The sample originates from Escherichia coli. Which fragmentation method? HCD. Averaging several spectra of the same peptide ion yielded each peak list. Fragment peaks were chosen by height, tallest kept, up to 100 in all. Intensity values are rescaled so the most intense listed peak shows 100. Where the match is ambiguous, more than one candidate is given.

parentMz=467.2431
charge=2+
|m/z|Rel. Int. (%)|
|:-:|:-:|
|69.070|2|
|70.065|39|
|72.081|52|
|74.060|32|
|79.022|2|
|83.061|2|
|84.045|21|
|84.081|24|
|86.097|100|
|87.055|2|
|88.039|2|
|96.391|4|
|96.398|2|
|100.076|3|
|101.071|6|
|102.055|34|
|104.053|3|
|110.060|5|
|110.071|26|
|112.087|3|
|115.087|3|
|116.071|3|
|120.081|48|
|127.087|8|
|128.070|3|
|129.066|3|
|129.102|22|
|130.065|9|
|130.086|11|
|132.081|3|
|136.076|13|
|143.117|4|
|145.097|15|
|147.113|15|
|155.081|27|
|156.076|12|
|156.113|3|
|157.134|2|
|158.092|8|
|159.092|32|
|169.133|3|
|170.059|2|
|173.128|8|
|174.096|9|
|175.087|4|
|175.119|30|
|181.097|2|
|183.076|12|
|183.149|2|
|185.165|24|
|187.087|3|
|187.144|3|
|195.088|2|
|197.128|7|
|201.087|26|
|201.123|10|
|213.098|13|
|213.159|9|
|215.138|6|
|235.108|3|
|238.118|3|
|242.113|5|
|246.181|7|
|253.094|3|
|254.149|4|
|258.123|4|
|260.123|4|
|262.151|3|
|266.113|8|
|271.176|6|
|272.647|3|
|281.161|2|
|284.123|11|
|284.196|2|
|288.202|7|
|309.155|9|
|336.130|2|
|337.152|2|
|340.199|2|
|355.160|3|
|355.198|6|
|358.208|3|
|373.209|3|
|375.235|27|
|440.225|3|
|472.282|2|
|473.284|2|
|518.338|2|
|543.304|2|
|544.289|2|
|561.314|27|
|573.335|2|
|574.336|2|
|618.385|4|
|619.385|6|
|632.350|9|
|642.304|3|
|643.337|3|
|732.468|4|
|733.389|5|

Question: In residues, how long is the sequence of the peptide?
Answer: 8 amino acid residues.

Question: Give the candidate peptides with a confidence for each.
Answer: EATAWSLR (prob. 0.99)

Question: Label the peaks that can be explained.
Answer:
m/z 175.119: y1
m/z 288.202: y2
m/z 375.235: y3
m/z 561.314: y4
m/z 281.161: y4 2+
m/z 632.350: y5
m/z 201.087: b2
m/z 158.092: y1-NH3
m/z 271.176: y2-NH3
m/z 358.208: y3-NH3
m/z 543.304: y4-H2O
m/z 544.289: y4-NH3
m/z 272.647: y4-NH3 2+
m/z 183.076: b2-H2O
m/z 284.123: b3-H2O
m/z 355.160: b4-H2O
m/z 102.055: a1
m/z 74.060: immonium T
m/z 84.045: immonium E-H2O
m/z 86.097: immonium L/I
m/z 112.087: immonium R-NH3
m/z 159.092: immonium W

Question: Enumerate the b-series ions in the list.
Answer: b2.

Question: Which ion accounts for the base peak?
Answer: m/z 86.097: immonium L/I, the immonium ion of leucine or isoleucine.

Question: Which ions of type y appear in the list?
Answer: y1, y2, y3, y4 and y5.